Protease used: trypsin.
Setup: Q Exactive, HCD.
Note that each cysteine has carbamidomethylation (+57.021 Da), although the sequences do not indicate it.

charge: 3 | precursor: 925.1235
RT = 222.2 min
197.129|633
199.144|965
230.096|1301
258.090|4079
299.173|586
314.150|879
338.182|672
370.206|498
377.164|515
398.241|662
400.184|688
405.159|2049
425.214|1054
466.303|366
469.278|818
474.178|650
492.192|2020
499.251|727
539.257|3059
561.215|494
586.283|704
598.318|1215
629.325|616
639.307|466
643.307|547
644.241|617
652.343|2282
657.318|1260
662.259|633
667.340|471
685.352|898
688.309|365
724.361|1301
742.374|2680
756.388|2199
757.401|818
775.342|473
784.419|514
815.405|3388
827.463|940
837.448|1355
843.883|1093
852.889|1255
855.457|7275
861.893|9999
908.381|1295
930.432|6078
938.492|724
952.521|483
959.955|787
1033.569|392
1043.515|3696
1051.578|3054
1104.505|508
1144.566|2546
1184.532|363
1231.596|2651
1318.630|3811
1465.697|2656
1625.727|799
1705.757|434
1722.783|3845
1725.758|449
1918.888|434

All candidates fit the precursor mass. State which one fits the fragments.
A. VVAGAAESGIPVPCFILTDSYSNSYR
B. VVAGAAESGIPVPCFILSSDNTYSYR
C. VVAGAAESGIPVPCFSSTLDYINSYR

Final answer: C, VVAGAAESGIPVPCFSSTLDYINSYR. Matched b and y ion counts: 19 for A, 18 for B and 24 for C.

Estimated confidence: 0.99
Marked peaks: 338.18 is y2+, 425.21 is y3+, 539.26 is y4+, 652.34 is y5+, 815.41 is y6+, 930.43 is y7+, 1043.52 is y8+, 1144.57 is y9+, 1231.60 is y10+, 1318.63 is y11+, 1465.70 is y12+, 1625.73 is y13+, 1722.78 is y14+, 861.89 is y14++, 1918.89 is y16+, 959.96 is y16++, 199.14 is b2+, 398.24 is b5+, 469.28 is b6+, 598.32 is b7+, 685.35 is b8+, 742.37 is b9+, 855.46 is b10+, 1051.58 is b12+, 1705.76 is y14-NH3+, 852.89 is y14-H2O++, 667.34 is b8-H2O+, 724.36 is b9-H2O+, 837.45 is b10-H2O+, 1033.57 is b12-H2O+, 827.46 is a10+, 197.13 is PV internal, 230.10 is PC-CO internal, 258.09 is PC internal, 299.17 is VAGA internal, 405.16 is PCF internal, 492.19 is PCFS internal, 688.31 is PVPCFS internal